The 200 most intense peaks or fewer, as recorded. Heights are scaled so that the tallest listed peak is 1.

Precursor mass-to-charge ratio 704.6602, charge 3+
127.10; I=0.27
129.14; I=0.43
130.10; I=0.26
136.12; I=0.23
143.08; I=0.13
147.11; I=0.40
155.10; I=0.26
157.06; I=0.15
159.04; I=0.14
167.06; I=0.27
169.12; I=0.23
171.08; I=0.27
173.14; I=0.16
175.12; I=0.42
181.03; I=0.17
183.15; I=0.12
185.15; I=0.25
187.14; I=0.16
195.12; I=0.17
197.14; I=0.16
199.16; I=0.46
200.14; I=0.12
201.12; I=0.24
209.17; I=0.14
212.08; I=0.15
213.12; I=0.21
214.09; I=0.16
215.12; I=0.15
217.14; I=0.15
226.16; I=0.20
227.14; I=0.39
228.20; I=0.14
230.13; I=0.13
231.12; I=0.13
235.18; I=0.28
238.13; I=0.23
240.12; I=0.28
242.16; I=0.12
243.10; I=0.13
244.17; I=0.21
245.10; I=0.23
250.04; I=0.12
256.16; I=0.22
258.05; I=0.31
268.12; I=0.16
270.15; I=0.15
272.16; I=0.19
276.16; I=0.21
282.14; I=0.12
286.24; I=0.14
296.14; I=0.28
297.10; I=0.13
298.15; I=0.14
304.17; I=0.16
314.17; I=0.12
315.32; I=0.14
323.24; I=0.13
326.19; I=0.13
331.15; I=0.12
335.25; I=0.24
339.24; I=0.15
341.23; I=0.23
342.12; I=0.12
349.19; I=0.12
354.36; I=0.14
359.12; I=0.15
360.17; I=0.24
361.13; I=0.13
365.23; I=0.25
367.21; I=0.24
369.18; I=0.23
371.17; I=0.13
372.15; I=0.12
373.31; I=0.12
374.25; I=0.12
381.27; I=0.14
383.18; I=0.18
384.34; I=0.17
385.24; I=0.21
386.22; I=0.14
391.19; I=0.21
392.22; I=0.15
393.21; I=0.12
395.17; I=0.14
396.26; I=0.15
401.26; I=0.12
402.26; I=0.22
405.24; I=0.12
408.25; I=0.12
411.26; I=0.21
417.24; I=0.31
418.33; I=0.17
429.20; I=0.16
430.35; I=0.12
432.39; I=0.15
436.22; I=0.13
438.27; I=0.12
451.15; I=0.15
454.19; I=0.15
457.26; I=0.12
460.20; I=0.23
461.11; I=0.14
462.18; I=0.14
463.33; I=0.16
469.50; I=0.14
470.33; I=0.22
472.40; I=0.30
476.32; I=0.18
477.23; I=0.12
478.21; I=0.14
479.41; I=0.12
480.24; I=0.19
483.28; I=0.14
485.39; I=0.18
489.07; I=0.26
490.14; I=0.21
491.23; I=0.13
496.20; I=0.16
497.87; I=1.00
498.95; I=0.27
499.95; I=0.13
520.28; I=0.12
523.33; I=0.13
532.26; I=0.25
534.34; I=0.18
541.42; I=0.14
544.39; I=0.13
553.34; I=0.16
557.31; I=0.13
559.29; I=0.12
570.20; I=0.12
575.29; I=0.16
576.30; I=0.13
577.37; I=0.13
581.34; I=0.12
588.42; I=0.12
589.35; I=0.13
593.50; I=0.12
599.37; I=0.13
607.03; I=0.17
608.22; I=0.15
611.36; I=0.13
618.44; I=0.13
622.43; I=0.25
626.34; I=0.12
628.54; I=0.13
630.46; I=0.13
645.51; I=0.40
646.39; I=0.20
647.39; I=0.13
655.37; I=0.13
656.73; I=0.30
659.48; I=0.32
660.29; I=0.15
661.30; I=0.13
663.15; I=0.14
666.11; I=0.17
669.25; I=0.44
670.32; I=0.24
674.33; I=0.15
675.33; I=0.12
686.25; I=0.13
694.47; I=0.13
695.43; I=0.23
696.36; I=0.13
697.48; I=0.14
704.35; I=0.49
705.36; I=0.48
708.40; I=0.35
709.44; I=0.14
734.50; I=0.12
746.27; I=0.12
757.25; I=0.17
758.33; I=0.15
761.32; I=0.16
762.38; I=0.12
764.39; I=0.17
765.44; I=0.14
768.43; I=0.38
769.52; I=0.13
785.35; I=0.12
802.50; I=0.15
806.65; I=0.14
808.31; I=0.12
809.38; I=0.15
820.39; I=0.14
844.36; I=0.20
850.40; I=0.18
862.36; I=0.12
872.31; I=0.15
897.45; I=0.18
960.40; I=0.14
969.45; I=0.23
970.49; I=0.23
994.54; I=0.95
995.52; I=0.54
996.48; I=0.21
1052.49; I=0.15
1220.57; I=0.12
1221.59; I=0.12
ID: GPTEQLVS[+79.9663]PEPEVHDIER
Match probability: 0.99
Theoretical neutral mass: 2110.9572 Da; Precursor mass error: +0.7 ppm; Bond coverage: 13 of 17; Source protein: Protein phosphatase 1A (Ppm1a, P49443); Protein positions: 209-226; Species: Mus musculus; Measured neutral mass: 2110.959 Da
Explained peaks: y1 = 175.12; y2 = 304.17; y3 = 417.24; y4 = 532.26; y5 = 669.25; y6 = 768.43; y7 = 897.45; y8 = 994.54; y8++ = 497.87; y10 = 1220.57; y11++ = 694.47; b2 = 155.10; b3 = 256.16; b6 = 626.34; b17++ = 969.45; y11-H3PO4++ = 645.51; b3-H2O = 238.13; b4-H2O = 367.21; b7-NH3 = 708.40; a2 = 127.10; y5 M+1 = 670.32; b7-NH3 M+1 = 709.44; y6 M+1 = 769.52; y8 M+1 = 995.52

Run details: The sample was obtained from Mus musculus. Which instrument? Orbitrap Fusion Lumos. The fragment scans are low resolution (about ±0.5 m/z).